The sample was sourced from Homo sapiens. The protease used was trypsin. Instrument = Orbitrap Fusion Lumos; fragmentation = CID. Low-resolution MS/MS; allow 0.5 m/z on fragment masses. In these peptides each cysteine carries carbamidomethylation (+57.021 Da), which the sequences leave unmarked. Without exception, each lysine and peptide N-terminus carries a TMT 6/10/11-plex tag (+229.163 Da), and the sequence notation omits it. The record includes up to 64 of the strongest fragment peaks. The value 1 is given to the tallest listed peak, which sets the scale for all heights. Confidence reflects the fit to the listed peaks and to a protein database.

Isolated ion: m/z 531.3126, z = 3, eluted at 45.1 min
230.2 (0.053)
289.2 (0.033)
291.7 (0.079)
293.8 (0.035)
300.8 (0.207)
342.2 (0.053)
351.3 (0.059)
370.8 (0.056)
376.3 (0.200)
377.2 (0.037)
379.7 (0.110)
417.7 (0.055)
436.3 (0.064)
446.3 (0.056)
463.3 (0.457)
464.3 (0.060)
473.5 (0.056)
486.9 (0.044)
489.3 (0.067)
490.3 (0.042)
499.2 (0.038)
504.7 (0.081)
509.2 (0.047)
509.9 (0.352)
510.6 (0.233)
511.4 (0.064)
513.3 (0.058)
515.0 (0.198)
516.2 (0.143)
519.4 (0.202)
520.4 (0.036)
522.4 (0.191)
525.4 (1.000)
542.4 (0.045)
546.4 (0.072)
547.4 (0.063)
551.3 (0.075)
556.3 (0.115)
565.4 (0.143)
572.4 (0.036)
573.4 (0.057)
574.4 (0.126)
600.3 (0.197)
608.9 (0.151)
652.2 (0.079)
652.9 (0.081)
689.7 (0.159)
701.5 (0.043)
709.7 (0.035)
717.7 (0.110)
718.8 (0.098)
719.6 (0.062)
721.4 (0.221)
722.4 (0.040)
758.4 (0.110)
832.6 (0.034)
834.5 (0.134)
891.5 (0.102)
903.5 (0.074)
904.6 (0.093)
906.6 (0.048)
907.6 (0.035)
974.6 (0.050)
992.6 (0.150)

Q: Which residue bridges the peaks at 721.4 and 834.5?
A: For a gap of 113.1, the match is leucine or isoleucine (L/I), with residue mass 113.1.

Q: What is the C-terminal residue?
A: Lysine, K.

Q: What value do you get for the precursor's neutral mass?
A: 1590.916 Da; that is (m/z − 1.00728) times 3.

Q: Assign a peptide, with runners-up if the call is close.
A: SASVFLGTHSK, 0.99

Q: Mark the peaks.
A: 525.4 (precursor-H2O^3), 463.3 (y2), 509.9 (y7^2), 721.4 (b5), 300.8 (y3^2), 376.3 (y1), 600.3 (y3), 608.9 (b10^2), 992.6 (b8), 565.4 (b9^2), 834.5 (b6), 574.4 (b4), 556.3 (b4-H2O or b9-H2O^2), 758.4 (y5), 379.7 (y5^2), 891.5 (b7), 546.4 (a4), 436.3 (y6^2), 464.3 (y2 M+1), 351.3 (y4^2), 417.7 (b6^2), 974.6 (b8-H2O), 701.5 (y4), 722.4 (b5 M+1), 377.2 (y1 M+1), 289.2 (a1)

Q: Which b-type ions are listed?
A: b4, b5, b6, b7, b8, b9 and b10.

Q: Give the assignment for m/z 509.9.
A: m/z 509.9: y7^2, the last 7 residues (FLGTHSK), charge 2+.